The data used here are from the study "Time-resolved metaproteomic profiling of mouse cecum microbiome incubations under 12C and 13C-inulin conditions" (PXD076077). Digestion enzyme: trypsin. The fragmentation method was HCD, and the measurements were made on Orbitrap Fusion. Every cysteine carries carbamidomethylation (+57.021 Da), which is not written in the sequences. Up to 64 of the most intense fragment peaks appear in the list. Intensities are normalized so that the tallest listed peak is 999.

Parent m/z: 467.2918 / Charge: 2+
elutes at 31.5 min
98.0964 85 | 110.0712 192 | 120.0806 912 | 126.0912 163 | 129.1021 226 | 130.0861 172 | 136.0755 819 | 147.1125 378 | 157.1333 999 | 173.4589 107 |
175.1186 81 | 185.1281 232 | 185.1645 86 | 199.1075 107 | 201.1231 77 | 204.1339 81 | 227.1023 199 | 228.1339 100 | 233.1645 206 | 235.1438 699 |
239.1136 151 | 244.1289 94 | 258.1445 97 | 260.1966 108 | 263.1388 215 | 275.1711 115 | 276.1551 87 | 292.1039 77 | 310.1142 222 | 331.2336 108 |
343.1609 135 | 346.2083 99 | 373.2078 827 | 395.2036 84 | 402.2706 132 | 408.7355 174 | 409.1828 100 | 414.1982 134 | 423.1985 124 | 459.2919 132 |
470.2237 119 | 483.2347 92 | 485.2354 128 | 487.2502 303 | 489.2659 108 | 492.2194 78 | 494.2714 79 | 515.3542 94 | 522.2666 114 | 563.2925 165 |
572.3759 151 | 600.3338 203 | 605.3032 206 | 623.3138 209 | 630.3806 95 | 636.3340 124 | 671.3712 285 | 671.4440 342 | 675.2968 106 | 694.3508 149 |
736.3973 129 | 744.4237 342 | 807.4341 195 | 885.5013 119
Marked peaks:
ion	m/z
y1 +K	147.1125
y2 +G	204.1339
y3 +A	275.1711
y4 +A	346.2083
y5 +L	459.2919
y6 +I	572.3759
y7 +V	671.4440
b2 +YV	263.1388
y1-H2O	129.1021
y1-NH3	130.0861
y3-NH3	258.1445
a2	235.1438
immonium Y	136.0755
Interpretation: YVVILAAGK
ID confidence: confident
Elemental formula: C45H76N10O11
Calculated mass: 932.5695 Da
Precursor mass error: -0.5 ppm
Cleavages seen: 7 of 8
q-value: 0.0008
Neutral mass: 932.569 Da
Residues whose order the peaks leave open: Y1-V2